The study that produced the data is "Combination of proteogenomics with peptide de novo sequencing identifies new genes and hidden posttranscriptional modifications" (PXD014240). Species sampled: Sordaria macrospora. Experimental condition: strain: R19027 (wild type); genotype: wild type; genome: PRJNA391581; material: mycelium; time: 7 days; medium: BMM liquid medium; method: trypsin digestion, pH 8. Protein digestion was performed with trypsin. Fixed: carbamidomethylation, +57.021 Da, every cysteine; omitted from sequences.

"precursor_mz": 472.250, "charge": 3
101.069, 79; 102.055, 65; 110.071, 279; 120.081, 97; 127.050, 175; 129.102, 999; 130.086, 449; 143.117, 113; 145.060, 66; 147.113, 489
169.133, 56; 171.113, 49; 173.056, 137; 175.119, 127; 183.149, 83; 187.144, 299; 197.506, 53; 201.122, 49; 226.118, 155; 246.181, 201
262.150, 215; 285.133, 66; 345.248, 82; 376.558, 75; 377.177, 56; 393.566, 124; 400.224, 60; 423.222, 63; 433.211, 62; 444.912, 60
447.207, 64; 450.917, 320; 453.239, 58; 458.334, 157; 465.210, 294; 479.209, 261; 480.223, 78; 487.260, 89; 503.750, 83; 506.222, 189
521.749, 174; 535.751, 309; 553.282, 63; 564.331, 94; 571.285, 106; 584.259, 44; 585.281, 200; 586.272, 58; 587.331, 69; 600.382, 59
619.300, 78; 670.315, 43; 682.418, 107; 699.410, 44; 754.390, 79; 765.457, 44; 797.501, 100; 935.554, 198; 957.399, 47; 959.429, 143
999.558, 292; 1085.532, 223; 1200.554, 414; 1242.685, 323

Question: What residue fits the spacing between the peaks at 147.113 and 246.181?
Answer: The difference is 99.068, which corresponds to valine (V), residue mass 99.068.

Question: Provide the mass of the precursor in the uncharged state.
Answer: The neutral mass is 1413.728 Da, from (m/z − 1.00728) × 3.

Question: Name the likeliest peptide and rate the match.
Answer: GDDKGLM[Oxidation]SHLVVK
Conf.: very high, 99%

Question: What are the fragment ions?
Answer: 147.11 -> y1 | 246.18 -> y2 | 345.25 -> y3 | 458.33 -> y4 | 682.42 -> y6 | 999.56 -> y9 | 564.33 -> y10(2+) | 376.56 -> y10(3+) | 1242.69 -> y11 | 453.24 -> y12(3+) | 173.06 -> b2 | 586.27 -> b6 | 957.40 -> b9 | 479.21 -> b9(2+) | 535.75 -> b10(2+) | 585.28 -> b11(2+) | 129.10 -> y1-H2O | 130.09 -> y1-NH3 | 765.46 -> y7-CH4SO | 285.13 -> b6-NH3(2+) | 145.06 -> a2 | 450.92 -> precursor-CH4SO(3+) | 110.07 -> imm H